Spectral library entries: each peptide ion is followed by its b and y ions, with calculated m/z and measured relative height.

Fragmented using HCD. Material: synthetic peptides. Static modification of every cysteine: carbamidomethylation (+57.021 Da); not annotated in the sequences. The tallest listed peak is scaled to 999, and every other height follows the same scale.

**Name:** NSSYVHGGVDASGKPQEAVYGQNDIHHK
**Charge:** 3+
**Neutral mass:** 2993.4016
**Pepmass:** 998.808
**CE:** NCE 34
#mz	Abundance	Ion
147.113	71	y1
202.082	546	b2
284.172	867	y2
289.114	196	b3
421.231	474	y3
452.178	246	b4
534.315	312	y4
551.246	228	b5
688.305	412	b6
745.326	126	b7
802.348	141	b8
818.397	301	y14^2+
892.914	130	b18^2+
901.416	262	b9
948.465	643	y8
1016.443	317	b10
1087.480	309	b11
1111.528	999	y9
1154.059	496	y22^2+
1174.512	271	b12
1210.596	399	y10
1222.589	244	y23^2+
1231.534	416	b13
1281.633	417	y11
1353.655	149	y25^2+
1359.629	475	b14
1410.676	201	y12
1635.787	529	y14

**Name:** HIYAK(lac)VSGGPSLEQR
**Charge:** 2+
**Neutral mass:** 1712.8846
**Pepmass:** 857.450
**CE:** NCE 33
#mz	Abundance	Ion
175.119	151	y1
251.150	515	b2
303.178	137	y2
414.214	145	b3
485.251	133	b4
685.367	130	b5
784.435	107	b6
786.410	86	y7
843.432	163	y8
930.464	449	y9
1029.532	387	y10
1229.648	224	y11
1300.686	352	y12
1463.749	999	y13
1576.833	141	y14

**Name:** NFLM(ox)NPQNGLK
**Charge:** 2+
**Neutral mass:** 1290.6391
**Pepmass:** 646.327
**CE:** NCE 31
#mz	Abundance	Ion
147.113	999	y1
260.197	75	y2
262.119	870	b2
317.218	251	y3
328.690	46	y6^2+
375.203	617	b3
385.711	42	y7^2+
431.261	218	y4
459.229	30	y8^2+
515.771	51	y9^2+
522.238	55	b4
559.320	221	y5
656.373	751	y6
770.416	658	y7
917.451	395	y8
1030.535	437	y9
1032.457	39	b9
1177.603	59	y10

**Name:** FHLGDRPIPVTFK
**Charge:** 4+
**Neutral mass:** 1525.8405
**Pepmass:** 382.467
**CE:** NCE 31
#mz	Abundance	Ion
147.113	603	y1
198.118	34	y3^2+
285.135	285	b2
294.181	767	y2
296.179	59	y5^2+
363.688	65	b6^2+
377.217	13	y10^3+
378.214	20	b10^3+
395.229	527	y3
398.219	95	b3
412.214	138	b7^2+
468.756	999	b8^2+
479.298	165	y8^2+
494.297	83	y4
517.283	146	b9^2+
566.817	5	b10^2+
570.267	22	b5
591.350	38	y5
617.341	43	b11^2+
823.421	1	b7
936.505	9	b8

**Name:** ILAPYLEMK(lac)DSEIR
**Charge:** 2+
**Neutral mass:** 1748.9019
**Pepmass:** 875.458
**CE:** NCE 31
#mz	Abundance	Ion
175.119	368	y1
227.175	999	b2
288.203	195	y2
298.213	168	b3
395.265	3	b4
417.246	132	y3
475.734	28	y7^2+
504.278	398	y4
540.255	63	y8^2+
558.329	59	b5
566.310	4	b9^2+
596.798	16	y9^2+
619.305	140	y5
671.413	16	b6
678.329	7	y10^2+
726.856	596	y11^2+
762.374	177	y12^2+
788.402	6	b13^2+
800.455	30	b7
819.421	282	y6
931.496	3	b8
950.461	467	y7
1079.504	501	y8
1131.612	18	b9
1192.588	366	y9
1246.639	5	b10
1355.651	172	y10
1452.704	417	y11
1523.741	201	y12
1636.825	3	y13

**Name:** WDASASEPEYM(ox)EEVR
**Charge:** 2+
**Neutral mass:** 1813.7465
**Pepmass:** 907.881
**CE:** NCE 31
#mz	Abundance	Ion
175.119	612	y1
274.187	127	y2
302.114	999	b2
373.151	504	b3
403.230	89	y3
460.183	160	b4
531.220	155	b5
532.273	65	y4
534.737	215	y8^2+
679.308	213	y5
757.327	43	y13^2+
842.371	112	y6
971.414	27	y7
973.390	24	b9
1068.467	791	y8
1136.453	12	b10
1197.509	48	y9
1284.541	194	y10
1355.578	80	y11
1442.610	143	y12
1513.647	45	y13
1628.674	70	y14

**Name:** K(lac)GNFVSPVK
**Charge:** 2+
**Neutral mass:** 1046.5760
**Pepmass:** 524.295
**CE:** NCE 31
#mz	Abundance	Ion
147.113	999	y1
258.145	561	b2
343.234	362	y3
353.182	9	b6^2+
372.188	375	b3
430.266	498	y4
529.334	348	y5
618.325	47	b5
676.403	212	y6
705.357	83	b6
790.446	420	y7
802.409	26	b7
847.467	461	y8
901.478	45	b8

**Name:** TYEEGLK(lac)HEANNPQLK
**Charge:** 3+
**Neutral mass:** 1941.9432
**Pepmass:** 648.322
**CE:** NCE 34
#mz	Abundance	Ion
147.113	852	y1
260.197	445	y2
265.118	999	b2
388.255	94	y3
394.161	149	b3
485.308	811	y4
525.770	378	y9^2+
599.351	128	y5
625.828	357	y10^2+
682.370	61	y11^2+
710.881	487	y12^2+
713.394	246	y6
775.402	387	y13^2+
784.431	436	y7
839.923	840	y14^2+
913.474	599	y8
921.455	229	y15^2+
1030.484	78	b8
1050.533	891	y9
1250.649	204	y10

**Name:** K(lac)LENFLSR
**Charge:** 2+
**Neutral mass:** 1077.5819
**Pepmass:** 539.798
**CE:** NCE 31
#mz	Abundance	Ion
175.119	528	y1
262.151	232	y2
279.150	7	b4^2+
314.207	341	b2
318.677	30	y5^2+
375.235	143	y3
383.198	94	y6^2+
443.250	163	b3
522.303	377	y4
636.346	264	y5
765.389	999	y6
817.445	14	b6
878.473	311	y7

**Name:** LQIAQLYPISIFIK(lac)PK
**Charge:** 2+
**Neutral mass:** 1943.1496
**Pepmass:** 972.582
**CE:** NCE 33
#mz	Abundance	Ion
147.113	135	y1
242.150	999	b2
244.166	215	y2
355.234	256	b3
426.271	205	b4
444.282	262	y3
554.330	52	b5
557.366	75	y4
667.414	65	b6
704.434	139	y5
904.550	55	y7
1114.687	365	y9
1277.750	131	y10
1390.834	38	y11
1589.930	45	y13

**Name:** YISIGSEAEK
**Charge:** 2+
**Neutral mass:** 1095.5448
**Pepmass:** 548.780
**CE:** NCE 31
#mz	Abundance	Ion
147.113	112	y1
276.155	26	y2
277.155	247	b2
282.137	3	y5^2+
347.193	123	y3
364.187	62	b3
367.190	9	y7^2+
410.706	4	y8^2+
467.248	23	y9^2+
476.235	41	y4
563.267	47	y5
620.289	328	y6
733.373	118	y7
820.405	999	y8
821.404	311	b8
933.489	51	y9
950.447	4	b9

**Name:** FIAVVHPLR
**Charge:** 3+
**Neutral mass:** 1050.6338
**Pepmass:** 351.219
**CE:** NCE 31
#mz	Abundance	Ion
175.119	299	y1
193.132	40	y3^2+
261.160	96	b2
261.661	477	y4^2+
288.203	205	y2
311.195	297	y5^2+
332.197	27	b3
360.729	164	y6^2+
385.256	999	y3
396.248	746	y7^2+
431.265	25	b4
439.268	1	b8^2+
452.790	76	y8^2+
522.315	631	y4
621.383	480	y5
667.393	4	b6
720.452	85	y6
791.489	34	y7

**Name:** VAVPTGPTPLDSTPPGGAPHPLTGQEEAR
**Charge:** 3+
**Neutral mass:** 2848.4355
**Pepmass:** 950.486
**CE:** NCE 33
#mz	Abundance	Ion
171.113	315	b2
175.119	212	y1
246.156	126	y2
270.181	74	b3
375.199	43	y3
500.757	63	y9^2+
504.241	34	y4
569.286	25	y10^2+
617.812	107	y11^2+
689.321	85	y6
710.352	122	y14^2+
758.879	107	y15^2+
790.369	127	y7
807.405	999	y16^2+
857.929	82	y17^2+
901.445	146	y18^2+
903.453	72	y8
958.958	136	y19^2+
1000.506	863	y9
1015.500	49	y20^2+
1064.027	289	y21^2+
1137.565	59	y10
1163.077	95	y23^2+
1191.588	106	y24^2+
1234.617	243	y11
1242.112	31	y25^2+
1290.638	179	y26^2+
1302.651	37	b27^2+
1305.655	35	y12
1362.676	38	y13
1419.698	44	y14
1516.750	109	y15
1613.803	294	y16
1615.833	82	b18
1801.883	34	y18

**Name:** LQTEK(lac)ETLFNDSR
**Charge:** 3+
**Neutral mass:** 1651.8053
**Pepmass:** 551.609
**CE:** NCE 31
#mz	Abundance	Ion
175.119	393	y1
242.150	293	b2
262.151	612	y2
319.648	55	y5^2+
336.682	39	b5^2+
343.198	139	b3
376.190	32	y6^2+
377.178	183	y3
451.727	27	b7^2+
472.240	51	b4
491.221	474	y4
638.289	999	y5
655.815	4	y10^2+
672.356	104	b5
696.338	6	b11^2+
751.373	324	y6
801.399	81	b6
852.421	141	y7
902.447	70	b7
981.464	59	y8
1015.531	10	b8
1181.580	10	y9